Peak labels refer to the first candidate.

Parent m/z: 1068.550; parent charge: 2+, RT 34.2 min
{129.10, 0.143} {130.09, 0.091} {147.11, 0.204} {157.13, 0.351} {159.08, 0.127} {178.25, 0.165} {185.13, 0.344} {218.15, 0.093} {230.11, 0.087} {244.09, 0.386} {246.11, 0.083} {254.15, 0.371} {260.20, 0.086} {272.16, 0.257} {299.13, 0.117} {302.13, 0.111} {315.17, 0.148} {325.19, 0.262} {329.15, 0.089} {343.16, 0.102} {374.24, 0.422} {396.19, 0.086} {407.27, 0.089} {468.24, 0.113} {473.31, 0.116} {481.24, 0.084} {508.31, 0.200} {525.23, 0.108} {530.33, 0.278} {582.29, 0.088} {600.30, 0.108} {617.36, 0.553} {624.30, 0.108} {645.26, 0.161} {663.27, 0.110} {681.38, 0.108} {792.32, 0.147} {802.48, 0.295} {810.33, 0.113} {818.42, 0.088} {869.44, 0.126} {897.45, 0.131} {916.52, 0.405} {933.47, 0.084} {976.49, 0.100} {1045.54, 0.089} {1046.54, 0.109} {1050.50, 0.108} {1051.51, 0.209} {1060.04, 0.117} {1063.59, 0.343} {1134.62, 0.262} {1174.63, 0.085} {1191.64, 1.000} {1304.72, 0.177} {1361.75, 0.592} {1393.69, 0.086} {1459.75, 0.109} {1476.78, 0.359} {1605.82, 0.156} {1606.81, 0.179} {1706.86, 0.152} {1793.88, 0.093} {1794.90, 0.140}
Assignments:
147.11  y1
260.20  y2
374.24  y4
473.31  y5
530.33  y6
617.36  y7
802.48  y8
916.52  y9
1063.59  y10
1134.62  y11
1191.64  y12
1304.72  y13
1361.75  y14
681.38  y14^2+
1476.78  y15
1605.82  y16
1706.86  y17
897.45  y18^2+
976.49  y20^2+
185.13  b2
272.16  b3
129.10  y1-18
130.09  y1-17
1174.63  y12-17
1459.75  y15-17
254.15  b3-18
325.19  b4-18
157.13  a2
1060.04  precursor-17^2+
159.08  int. SA
246.11  int. SAS
343.16  int. DGLG
1606.81  y16 isotope
Call: AISASTEDGLGAFNK[Carbamidomethyl]SGVGGIK
Estimated confidence: 0.90
Mods: carbamidomethylation on K15; Elemental formula: C91H150N26O33; Explained intensity: 69%; Backbone bonds with an ion: 19 of 21; Neutral mass: 2135.085 Da

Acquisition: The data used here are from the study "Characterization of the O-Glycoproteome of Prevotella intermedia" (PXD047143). The specimen is from Prevotella intermedia ATCC 25611 = DSM 20706. Recorded for this sample: strain: ATCC 25611. Proteolysis was carried out with trypsin. MS used: Orbitrap Fusion Lumos.